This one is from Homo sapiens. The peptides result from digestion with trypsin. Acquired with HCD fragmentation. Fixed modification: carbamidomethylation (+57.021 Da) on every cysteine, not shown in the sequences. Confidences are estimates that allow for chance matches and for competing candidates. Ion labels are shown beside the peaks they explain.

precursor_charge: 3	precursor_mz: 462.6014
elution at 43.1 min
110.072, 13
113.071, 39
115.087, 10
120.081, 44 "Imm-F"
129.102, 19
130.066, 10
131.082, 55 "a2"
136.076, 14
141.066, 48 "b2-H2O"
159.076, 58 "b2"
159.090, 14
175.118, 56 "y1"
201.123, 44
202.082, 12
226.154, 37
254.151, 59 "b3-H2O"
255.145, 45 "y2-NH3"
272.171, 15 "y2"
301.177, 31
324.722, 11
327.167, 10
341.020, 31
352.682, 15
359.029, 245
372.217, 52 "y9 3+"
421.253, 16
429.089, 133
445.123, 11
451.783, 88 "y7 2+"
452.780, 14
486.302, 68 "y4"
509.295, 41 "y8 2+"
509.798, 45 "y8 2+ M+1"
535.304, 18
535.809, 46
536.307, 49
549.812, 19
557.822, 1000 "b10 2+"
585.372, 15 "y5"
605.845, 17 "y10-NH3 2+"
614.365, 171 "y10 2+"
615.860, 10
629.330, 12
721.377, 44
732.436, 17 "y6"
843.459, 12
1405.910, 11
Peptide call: GTLPDR[Methyl]FVITPR, 99%
Chemical formula: C63H104N18O17
Theoretical neutral mass: 1384.7827 Da
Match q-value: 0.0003
Protein match: Nuclear envelope pore membrane protein POM 121C (POM121C, A8CG34)
Position in protein: 195-206
Order not shown by the fragments: G1-T2, I9-T10